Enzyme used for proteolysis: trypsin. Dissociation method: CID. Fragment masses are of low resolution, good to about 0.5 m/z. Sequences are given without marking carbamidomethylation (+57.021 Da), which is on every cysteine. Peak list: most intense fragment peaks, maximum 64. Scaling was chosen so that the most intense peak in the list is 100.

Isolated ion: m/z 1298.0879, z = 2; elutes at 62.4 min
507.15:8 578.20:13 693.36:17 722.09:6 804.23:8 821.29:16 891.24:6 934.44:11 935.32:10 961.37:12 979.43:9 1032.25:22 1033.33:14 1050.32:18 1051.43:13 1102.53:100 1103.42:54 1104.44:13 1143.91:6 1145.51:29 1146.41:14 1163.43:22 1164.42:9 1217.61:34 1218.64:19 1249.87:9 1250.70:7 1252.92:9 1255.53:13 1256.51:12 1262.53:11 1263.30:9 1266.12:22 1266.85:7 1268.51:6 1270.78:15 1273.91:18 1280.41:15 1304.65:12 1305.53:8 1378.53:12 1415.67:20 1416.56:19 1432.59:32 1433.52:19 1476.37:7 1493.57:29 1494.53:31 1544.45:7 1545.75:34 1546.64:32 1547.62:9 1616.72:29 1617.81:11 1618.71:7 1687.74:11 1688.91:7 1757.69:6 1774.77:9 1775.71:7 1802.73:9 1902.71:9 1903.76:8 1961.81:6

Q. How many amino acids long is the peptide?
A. Length: 26 residues.

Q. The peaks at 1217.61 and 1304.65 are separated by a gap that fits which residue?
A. The gap is 87.04, which matches serine (S), residue mass 87.03.

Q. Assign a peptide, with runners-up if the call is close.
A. GTEFAESADAALQSDPALQDAGDTSK [confident]

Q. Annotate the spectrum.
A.
mz,ion
1102.53,y11
1103.42,y11 13C
1545.75,y15
1217.61,y12
1546.64,y15 13C
1432.59,y14
1494.53,b15 13C
1145.51,b12-H2O or y23-H2O++
1616.72,y16
1493.57,b15
1163.43,b12
1032.25,b11-H2O
1415.67,y14-NH3
1433.52,y14 13C
1218.64,y12 13C
1416.56,y14-NH3 13C
1050.32,b11
693.36,y7
821.29,y8
1033.33,b11-H2O 13C
1051.43,b11 13C
578.20,y6
1304.65,y13
961.37,b10-H2O
1378.53,b14
934.44,y9
1617.81,y16 13C
1687.74,y17
979.43,b10
1902.71,b19
1774.77,b18
1802.73,y18
1164.42,b12 13C
1305.53,y13 13C
507.15,y5
804.23,y8-NH3
1903.76,b19 13C
1688.91,y17 13C
1775.71,b18 13C
1757.69,b18-NH3
722.09,b7
891.24,b9-NH3

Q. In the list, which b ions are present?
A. b7, b10, b11, b12, b14, b15, b18 and b19.